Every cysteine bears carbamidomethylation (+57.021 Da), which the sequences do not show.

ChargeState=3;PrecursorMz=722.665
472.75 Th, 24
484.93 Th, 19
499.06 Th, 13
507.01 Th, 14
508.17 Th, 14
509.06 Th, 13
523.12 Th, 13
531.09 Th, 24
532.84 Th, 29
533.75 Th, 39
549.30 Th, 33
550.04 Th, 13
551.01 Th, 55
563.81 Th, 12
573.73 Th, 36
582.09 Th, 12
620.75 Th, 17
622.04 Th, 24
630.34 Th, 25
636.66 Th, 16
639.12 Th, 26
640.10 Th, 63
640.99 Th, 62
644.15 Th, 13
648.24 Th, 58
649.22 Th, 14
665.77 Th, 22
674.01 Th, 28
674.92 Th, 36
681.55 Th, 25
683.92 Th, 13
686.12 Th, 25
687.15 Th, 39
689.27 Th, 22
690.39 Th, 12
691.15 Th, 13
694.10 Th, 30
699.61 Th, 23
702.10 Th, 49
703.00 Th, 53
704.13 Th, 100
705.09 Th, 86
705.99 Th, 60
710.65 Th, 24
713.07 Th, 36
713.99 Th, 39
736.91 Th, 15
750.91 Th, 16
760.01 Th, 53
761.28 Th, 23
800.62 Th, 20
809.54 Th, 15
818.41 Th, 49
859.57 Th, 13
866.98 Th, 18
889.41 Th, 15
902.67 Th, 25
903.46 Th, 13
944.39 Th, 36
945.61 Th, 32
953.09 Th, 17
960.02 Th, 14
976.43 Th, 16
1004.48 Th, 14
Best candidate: FDVGGKEDGAGEDAGLVDADTK, 0.90
Modifications: none
Neutral mass: 2164.973 Da
Order not fixed by the main ion series: F1-A10, G11-E12, A19-D20, T21-K22
Annotated peaks: y6 (648.24); b16^2 (760.01); y8 (818.41); b14^2 (674.92); y5 (549.30); y6-H2O or b13-H2O^2 (630.34); y7 (761.28); b18^2 (866.98); b10 (976.43); y9 (889.41); b17^2 (809.54); b20^2 (960.02); y10 (1004.48); y6 isotope (649.22)

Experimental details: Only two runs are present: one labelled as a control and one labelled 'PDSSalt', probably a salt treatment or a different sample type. Digestion: trypsin. Fragmentation mode: CID. Fragment tolerance: 0.5 m/z.